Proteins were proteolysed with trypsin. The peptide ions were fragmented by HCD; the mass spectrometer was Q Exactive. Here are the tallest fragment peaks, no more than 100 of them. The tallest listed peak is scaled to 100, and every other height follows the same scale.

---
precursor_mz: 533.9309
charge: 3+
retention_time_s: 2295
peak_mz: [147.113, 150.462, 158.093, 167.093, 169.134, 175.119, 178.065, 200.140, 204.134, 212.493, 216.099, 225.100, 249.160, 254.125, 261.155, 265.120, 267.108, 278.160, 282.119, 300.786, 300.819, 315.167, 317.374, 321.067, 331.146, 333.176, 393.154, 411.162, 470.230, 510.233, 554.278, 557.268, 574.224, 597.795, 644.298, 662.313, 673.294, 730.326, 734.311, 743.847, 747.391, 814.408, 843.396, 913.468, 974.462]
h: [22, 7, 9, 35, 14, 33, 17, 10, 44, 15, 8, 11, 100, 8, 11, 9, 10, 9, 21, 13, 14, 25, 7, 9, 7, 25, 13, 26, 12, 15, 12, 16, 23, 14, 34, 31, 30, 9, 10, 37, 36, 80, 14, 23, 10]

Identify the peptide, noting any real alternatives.
  IYESH[+57.0215]VGISSHEGK [90%]

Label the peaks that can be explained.
249.160 = a2, 814.408 = y8, 204.134 = y2, 743.847 = y13++, 167.093 = y3++, 644.298 = y6, 662.313 = y12++, 411.162 = int ESH[+57.0215], 315.167 = y3-H2O, 333.176 = y3, 574.224 = int YESH[+57.0215], 913.468 = y9, 147.113 = y1, 282.119 = int SH[+57.0215], 557.268 = y5, 510.233 = int ESH[+57.0215]V, 843.396 = b7, 597.795 = y11++, 393.154 = int ESH[+57.0215]-H2O, 470.230 = y4, 554.278 = y10++, 225.100 = int SH, 267.108 = int HE, 254.125 = int SH[+57.0215]-CO

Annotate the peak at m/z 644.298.
Peak m/z 644.298 -> y6: the last 6 residues (SSHEGK), charge 1+.

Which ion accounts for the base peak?
The ion a2 accounts for m/z 249.160: the first 2 residues (IY), charge 1+, minus CO.

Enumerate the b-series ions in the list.
b7.

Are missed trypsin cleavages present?
Count: 0.